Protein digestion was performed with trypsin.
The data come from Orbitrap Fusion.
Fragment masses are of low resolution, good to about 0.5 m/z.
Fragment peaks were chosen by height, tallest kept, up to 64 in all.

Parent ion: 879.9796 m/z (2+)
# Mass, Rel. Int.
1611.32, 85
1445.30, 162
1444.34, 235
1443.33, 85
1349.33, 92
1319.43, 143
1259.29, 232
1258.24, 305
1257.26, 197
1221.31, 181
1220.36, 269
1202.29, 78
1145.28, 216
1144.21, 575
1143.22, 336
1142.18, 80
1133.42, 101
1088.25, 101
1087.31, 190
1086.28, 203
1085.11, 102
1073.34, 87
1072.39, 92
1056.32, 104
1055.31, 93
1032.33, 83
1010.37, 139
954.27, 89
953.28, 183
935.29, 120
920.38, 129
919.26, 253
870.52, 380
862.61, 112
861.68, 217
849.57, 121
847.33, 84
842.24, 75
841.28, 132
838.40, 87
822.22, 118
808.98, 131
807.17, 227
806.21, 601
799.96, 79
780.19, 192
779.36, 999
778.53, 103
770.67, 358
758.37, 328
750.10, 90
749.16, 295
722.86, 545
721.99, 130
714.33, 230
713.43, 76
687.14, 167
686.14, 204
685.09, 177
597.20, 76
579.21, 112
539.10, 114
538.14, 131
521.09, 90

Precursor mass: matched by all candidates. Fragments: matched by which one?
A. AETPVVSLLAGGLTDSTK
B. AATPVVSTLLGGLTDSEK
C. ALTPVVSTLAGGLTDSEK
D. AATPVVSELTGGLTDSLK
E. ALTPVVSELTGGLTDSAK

B, that is, AATPVVSTLLGGLTDSEK.

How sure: near certain
Assigned peaks:
579.21,y5
749.16,y7
806.21,y8
919.26,y9
1032.33,y10
1133.42,y11
1220.36,y12
1319.43,y13
758.37,y15(2+)
808.98,y16(2+)
539.10,b6
953.28,b10
1010.37,b11
1202.29,y12-H2O
799.96,y16-H2O(2+)
521.09,b6-H2O
822.22,b9-H2O
935.29,b10-H2O
870.52,parent-H2O(2+)
750.10,y7 iso1
807.17,y8 iso1
920.38,y9 iso1
954.27,b10 iso1
1221.31,y12 iso1